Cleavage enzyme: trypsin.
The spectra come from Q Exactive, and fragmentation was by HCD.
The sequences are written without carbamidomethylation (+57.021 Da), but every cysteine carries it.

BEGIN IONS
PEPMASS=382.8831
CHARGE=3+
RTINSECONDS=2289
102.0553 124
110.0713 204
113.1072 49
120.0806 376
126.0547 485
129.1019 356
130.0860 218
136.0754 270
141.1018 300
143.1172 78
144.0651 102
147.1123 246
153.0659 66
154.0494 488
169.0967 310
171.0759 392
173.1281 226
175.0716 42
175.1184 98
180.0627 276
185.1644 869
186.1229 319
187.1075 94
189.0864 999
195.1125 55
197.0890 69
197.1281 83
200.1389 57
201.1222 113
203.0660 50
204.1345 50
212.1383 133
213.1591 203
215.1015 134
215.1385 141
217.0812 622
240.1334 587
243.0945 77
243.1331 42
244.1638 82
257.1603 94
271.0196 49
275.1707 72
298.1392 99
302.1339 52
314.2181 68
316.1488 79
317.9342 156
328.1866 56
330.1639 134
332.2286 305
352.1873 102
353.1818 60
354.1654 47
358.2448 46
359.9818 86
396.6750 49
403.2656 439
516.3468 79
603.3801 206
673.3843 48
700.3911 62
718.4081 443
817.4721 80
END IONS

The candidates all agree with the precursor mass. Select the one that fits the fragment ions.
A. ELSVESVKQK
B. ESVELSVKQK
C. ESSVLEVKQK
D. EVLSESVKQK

Candidate A. Matching the b and y ions to the spectrum gives 7 for A, 5 for B, 4 for C and 4 for D.

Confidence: very strong
Marked peaks: [(718.4081, "y6"), (403.2656, "y3"), (129.1019, "y1-H2O"), (147.1123, "y1"), (130.0860, "y1-NH3"), (215.1385, "a2"), (330.1639, "b3"), (102.0553, "a1"), (257.1603, "y2-H2O"), (817.4721, "y7"), (275.1707, "y2"), (700.3911, "y6-H2O"), (243.1331, "b2")]